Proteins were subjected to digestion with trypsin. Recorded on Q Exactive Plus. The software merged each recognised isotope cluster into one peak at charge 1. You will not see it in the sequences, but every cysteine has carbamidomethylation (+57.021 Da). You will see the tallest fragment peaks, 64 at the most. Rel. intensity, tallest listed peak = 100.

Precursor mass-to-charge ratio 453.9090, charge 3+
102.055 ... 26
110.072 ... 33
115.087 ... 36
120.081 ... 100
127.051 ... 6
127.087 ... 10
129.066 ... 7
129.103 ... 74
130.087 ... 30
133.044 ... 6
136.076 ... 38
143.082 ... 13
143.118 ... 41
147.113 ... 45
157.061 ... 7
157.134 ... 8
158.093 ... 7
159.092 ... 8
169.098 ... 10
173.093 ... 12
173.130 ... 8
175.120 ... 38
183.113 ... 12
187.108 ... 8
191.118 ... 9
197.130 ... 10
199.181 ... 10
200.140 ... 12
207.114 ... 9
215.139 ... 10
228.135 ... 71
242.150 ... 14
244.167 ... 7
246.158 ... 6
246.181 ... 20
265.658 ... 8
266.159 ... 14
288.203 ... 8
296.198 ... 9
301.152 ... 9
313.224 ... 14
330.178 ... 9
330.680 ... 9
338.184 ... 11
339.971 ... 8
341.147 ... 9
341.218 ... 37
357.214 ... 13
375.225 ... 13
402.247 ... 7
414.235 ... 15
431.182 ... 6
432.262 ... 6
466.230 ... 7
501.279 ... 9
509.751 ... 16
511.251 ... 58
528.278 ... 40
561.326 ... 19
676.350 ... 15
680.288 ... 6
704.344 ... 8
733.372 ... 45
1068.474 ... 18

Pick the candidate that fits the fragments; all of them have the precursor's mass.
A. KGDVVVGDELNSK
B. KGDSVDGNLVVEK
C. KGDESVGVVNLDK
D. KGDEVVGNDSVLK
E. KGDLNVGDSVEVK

Option E: KGDLNVGDSVEVK. Matched b and y fragment ions: 2 for A, 3 for B, 3 for C, 4 for D and 9 for E.

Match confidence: near certain
Annotated peaks: 129.103 -> y_1-H2O, 511.251 -> b_5-NH3, 147.113 -> y_1, 733.372 -> y_7, 528.278 -> b_5, 130.087 -> y_1-NH3, 102.055 -> E immonium, 246.181 -> y_2, 561.326 -> y_5, 676.350 -> y_6, 414.235 -> b_4, 357.214 -> y_3-H2O, 375.225 -> y_3, 169.098 -> b_2-NH3, 301.152 -> b_3